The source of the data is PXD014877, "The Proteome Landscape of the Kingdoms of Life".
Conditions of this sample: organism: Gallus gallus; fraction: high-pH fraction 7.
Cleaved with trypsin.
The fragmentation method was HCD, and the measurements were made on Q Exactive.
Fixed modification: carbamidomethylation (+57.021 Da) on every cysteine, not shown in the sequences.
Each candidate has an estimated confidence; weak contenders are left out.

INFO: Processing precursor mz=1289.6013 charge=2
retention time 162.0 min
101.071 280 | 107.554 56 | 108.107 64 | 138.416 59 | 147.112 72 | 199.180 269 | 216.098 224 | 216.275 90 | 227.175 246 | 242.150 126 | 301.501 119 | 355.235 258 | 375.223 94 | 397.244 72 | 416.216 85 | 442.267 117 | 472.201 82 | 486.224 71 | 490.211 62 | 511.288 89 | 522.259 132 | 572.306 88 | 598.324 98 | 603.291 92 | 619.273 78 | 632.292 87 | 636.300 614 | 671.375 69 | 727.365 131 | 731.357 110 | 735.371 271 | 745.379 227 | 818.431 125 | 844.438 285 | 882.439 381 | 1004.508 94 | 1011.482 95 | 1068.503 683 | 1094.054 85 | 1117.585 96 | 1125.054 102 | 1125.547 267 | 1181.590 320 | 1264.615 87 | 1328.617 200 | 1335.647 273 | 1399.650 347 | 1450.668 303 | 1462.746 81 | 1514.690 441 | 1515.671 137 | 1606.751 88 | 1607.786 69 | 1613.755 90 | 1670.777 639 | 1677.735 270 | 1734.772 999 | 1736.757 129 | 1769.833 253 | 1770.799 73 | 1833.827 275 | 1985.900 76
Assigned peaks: immonium Q (101.07), y1 (147.11), a2 (199.18), internal-QS (216.10), b2 (227.18), internal-LQ (242.15), b3 (355.24), y3 (375.22), internal-LQSS (416.22), b4 (442.27), b5-H2O (511.29), y4 (522.26), y5-CH4SO (572.31), b6-H2O (598.32), y5-NH3 (619.27), y5 (636.30), y6-CH4SO (671.38), b7-H2O (727.37), y6 (735.37), b7 (745.38), b8 (844.44), y7 (882.44), y9-CH4SO (1004.51), y8 (1011.48), y9 (1068.50), y10-CH4SO (1117.59), y10 (1181.59), y11 (1328.62), y12 (1399.65), y13 (1514.69), y14-CH4SO (1613.76), y15-CH4SO (1670.78), y14 (1677.74), y15 (1734.77), y16-CH4SO (1769.83), y16 (1833.83)
Candidates:
#1 ILQSSSEVGYDAM[+15.9949]LGEFVNM[+15.9949]VEK: 0.99
Theoretical neutral mass: 2577.1979 Da; Precursor error: -3.8 ppm; Bonds covered: 18 of 22; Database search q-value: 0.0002; From protein: 60 kDa heat shock protein, mitochondrial (HSPD1, Q5ZL72); Protein positions: 494-516; Precursor neutral mass: 2577.188 Da; Order not shown by the fragments: S5-E7, V21-E22